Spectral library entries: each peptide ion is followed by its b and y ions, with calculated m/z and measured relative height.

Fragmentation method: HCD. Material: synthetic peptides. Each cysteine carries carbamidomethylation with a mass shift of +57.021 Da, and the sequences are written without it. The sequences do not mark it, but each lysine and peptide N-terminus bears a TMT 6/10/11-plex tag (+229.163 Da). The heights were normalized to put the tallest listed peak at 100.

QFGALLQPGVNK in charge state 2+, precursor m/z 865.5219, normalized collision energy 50
358.229 | 100 b1; 376.276 | 18 y1
490.319 | 13 y2; 505.297 | 34 b2
562.319 | 84 b3; 589.387 | 3 y3
633.356 | 67 b4; 646.409 | 4 y4
743.461 | 7 y5; 746.440 | 15 b5
859.524 | 2 b6

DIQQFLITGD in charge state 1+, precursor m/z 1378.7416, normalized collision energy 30
292.114 | 1 y3; 345.197 | 24 b1
458.281 | 22 b2; 586.340 | 41 b3
714.398 | 63 b4; 861.467 | 89 b5
974.551 | 100 b6; 1087.635 | 48 b7
1188.683 | 12 b8; 1245.704 | 3 b9

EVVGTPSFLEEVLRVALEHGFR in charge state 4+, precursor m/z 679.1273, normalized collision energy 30
175.119 | 6 y1; 258.638 | 2 y4 2+
359.213 | 6 b1; 379.209 | 4 y3
458.281 | 22 b2; 516.268 | 14 y4
518.951 | 3 y13 3+; 542.804 | 3 y9 2+
556.646 | 7 y14 3+; 557.350 | 27 b3
599.346 | 3 y10 2+; 605.669 | 4 y15 3+
614.371 | 54 b4; 645.310 | 4 y5
648.880 | 10 y11 2+; 667.030 | 59 y17 3+
713.402 | 24 y12 2+; 715.419 | 100 b5
758.394 | 7 y6; 777.923 | 61 y13 2+
829.432 | 4 y7; 834.465 | 56 y14 2+
899.504 | 21 b7; 907.999 | 39 y15 2+
928.500 | 2 y8; 951.515 | 46 y16 2+
1000.042 | 52 y17 2+; 1046.572 | 11 b8
1079.076 | 3 y19 2+; 1099.617 | 3 b18 2+